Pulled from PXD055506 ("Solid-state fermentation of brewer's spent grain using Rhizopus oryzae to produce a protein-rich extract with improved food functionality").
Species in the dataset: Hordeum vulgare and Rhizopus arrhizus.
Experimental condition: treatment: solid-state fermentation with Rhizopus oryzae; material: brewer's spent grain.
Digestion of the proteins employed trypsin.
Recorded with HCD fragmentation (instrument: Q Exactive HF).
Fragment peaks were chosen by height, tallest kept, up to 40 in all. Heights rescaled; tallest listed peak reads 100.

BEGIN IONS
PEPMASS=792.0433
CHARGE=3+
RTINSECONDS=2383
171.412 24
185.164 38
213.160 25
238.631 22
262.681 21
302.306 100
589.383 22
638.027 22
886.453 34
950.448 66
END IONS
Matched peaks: y9 (950.448); b2 (213.160); a2 (185.164)
Potential peptides:
- VLFDGVVEYEDGTPATTSQM(ox)AK (prob. 0.60)
- none of these (prob. 0.40)
Measured neutral mass: 2373.108 Da